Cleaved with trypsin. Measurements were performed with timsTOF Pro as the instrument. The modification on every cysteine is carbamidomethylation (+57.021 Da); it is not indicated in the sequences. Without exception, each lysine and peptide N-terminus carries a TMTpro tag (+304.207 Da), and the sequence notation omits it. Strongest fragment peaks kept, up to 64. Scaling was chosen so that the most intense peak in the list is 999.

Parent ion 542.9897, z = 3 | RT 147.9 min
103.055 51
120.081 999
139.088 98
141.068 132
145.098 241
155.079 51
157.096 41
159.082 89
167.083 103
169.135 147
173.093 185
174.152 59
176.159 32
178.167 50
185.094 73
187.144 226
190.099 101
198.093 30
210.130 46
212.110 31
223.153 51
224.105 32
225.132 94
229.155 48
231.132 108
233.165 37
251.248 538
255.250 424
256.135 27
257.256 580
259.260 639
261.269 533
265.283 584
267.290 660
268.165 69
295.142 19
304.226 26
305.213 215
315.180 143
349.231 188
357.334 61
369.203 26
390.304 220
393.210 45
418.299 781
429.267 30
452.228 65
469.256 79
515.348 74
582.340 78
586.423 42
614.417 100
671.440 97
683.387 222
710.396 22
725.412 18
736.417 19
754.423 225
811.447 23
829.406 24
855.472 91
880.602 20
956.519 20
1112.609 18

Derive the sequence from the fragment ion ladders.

Taking the precursor at m/z 542.9897 with its charge of 3+, we get a neutral mass of 1625.947 Da.

Reading the y ions from the C-terminus, with water plus a proton (19.018) as the start:
y? 469.256: +450.238 = residues not identified by this step
y? 582.340: +113.084 = L/I
y? 683.387: +101.047 = T
y? 754.423: +71.036 = A
y? 855.472: +101.049 = T
y? 956.519: +101.047 = T
y? 1112.609: +156.090 = perhaps R, or G + V (order unknown)
Beyond the last y ion, up to the whole peptide (MH+): 514.35 = perhaps L/I + P, after taking off the terminal +304.21 (order unknown)

Reading from the N-terminal end, the b series starts at a proton (1.007):
b1 418.299: +417.292 = L/I with the terminal +304.21
b2 515.348: +97.049 = P
b3 614.417: +99.069 = V
b4 671.440: +57.023 = G

That gives LPVGTTATL<450.238>; these steps do not settle the rest. L is written for L/I.

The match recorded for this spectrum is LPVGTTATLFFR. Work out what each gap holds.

The gap of 450.238 is FFR, calculated 450.238.
Peptide mass: 1625.947 Da (calculated).

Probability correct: 99%
Ion assignments: y3 469.256, y4 582.340, y5 683.387, y6 754.423, y7 855.472, y8 956.519, y10 1112.609, b1 418.299, b2 515.348, b3 614.417, b4 671.440, y3-NH3 452.228, y6-H2O 736.417, y6-NH3^2 369.203, a1 390.304, a3 586.423, F immonium 120.081, cleaved tag 305.213